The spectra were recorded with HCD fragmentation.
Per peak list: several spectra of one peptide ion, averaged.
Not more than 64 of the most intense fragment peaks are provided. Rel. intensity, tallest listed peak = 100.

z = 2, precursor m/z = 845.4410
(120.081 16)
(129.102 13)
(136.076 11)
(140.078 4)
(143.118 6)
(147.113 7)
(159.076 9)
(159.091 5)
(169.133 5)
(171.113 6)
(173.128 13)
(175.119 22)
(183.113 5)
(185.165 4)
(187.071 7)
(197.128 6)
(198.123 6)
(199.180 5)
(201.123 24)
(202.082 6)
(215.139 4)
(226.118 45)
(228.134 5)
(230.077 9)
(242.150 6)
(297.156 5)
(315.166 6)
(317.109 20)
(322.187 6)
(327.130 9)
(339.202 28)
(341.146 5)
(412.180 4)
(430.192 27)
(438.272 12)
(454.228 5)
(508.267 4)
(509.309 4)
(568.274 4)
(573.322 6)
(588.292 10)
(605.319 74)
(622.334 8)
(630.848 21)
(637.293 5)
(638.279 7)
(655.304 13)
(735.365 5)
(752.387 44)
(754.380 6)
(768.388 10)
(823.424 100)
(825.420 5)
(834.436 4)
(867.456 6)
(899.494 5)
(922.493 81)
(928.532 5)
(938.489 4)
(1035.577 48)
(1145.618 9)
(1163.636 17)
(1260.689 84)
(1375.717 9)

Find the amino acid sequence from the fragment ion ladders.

The neutral mass calculated from the precursor m/z 845.4410 and charge 2+ is 1688.867 Da.

y ladder, starting at 19.018 for water plus a proton, read from the C-terminus:
y1 175.119: +156.101 = R
y2 322.187: +147.068 = F
y3 508.267: +186.080 = W
y4 605.319: +97.052 = P
y5 752.387: +147.068 = F
y6 823.424: +71.037 = A
y7 922.493: +99.069 = V
y8 1035.577: +113.084 = L/I
y9 1163.636: +128.059 = Q
y10 1260.689: +97.053 = P
y11 1375.717: +115.028 = D
From the last y ion up to MH+: 314.16 = a mass that would fit K + W, or Q + W

b series, reading in from the N-terminus, initial value a proton (1.007):
b2 201.123: +200.116 = a mass that would fit L/I + S, or T + V
b3 315.166: +114.043 = N
b4 430.192: +115.026 = D
b6 655.304: +225.112 = a mass that would fit P + Q
b7 768.388: +113.084 = L/I
b8 867.456: +99.068 = V
b9 938.489: +71.033 = A

Partial sequence: (200.116 Da)NDPQLVAFPWFR. L stands for leucine or isoleucine, which have the same mass.

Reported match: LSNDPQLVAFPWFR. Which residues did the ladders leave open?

200.116: LS, 200.116 by calculation
Total: 1688.867 Da calculated, 1688.867 Da from the precursor.

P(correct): 0.99
Peak identities: {"imm(F)": 120.081, "internal-VA-CO": 143.118, "imm(W)": 159.091, "internal-VA": 171.113, "a2": 173.128, "y1": 175.119, "b2-H2O": 183.113, "internal-PQ-CO": 198.123, "b2": 201.123, "internal-SN": 202.082, "internal-PQ": 226.118, "internal-ND": 230.077, "internal-QL": 242.150, "b3-H2O": 297.156, "b3": 315.166, "internal-SND": 317.109, "y2": 322.187, "internal-NDP": 327.130, "internal-PQL": 339.202, "internal-DPQ": 341.146, "b4-H2O": 412.180, "b4": 430.192, "internal-PQLV": 438.272, "internal-DPQL": 454.228, "y3": 508.267, "internal-PQLVA": 509.309, "y4-NH3": 588.292, "y4": 605.319, "y10-NH3^2": 622.334, "y10^2": 630.848, "b6-H2O": 637.293, "b6-NH3": 638.279, "b6": 655.304, "y5-NH3": 735.365, "y5": 752.387, "b7": 768.388, "y6": 823.424, "b8": 867.456, "y7": 922.493, "b9": 938.489, "y8": 1035.577, "y9": 1163.636, "y10": 1260.689, "y11": 1375.717}